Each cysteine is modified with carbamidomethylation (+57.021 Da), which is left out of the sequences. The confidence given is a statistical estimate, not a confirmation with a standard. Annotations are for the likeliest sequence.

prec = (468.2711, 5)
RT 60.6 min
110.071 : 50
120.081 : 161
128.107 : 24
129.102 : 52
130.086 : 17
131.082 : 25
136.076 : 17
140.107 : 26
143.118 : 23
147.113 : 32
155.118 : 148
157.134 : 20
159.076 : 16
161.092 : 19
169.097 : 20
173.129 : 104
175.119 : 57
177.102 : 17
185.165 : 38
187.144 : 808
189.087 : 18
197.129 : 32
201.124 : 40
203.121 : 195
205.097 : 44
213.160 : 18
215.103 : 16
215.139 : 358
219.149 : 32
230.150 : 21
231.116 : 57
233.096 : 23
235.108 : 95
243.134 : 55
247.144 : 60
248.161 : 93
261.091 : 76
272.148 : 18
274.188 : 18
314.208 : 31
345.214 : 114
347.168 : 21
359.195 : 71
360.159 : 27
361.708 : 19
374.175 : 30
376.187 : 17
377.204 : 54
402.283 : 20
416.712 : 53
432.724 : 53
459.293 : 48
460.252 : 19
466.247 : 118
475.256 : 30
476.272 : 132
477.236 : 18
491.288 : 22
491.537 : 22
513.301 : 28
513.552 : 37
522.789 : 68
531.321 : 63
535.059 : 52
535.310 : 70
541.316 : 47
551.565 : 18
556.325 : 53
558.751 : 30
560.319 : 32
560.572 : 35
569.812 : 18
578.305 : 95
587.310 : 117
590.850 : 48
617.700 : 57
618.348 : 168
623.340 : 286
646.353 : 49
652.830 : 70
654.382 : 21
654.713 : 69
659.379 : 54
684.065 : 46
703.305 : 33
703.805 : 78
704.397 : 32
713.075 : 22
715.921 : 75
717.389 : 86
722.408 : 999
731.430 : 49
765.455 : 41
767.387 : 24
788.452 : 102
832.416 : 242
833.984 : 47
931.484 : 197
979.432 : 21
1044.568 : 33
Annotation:
ion	m/z
immonium H	110.071
a2	173.129
y1	175.119
b2	201.124
b4	359.195
y8++	541.316
y13+++	556.325
y9++	590.850
y14+++	617.700
y10++	659.379
y16+++	684.065
y17+++	713.075
y11++	715.921
y12++	765.455
y13++	833.984
Assignment: VTSAQK[+56.0262]HVLHVQLNRPNK[+56.0262]R (0.40)
Observed mass: 2336.319 Da

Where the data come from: Species in the dataset: Escherichia coli and Homo sapiens. Sample details: strain: A549; material: cells; treatment: 4% formaldehyde fixation; dose: 1 mM labeling reagent; time: 30 min labeling; medium: Ham's F-12K with 10% FBS. Peptides were produced with trypsin as the protease. Acquisition: HCD on Orbitrap Eclipse.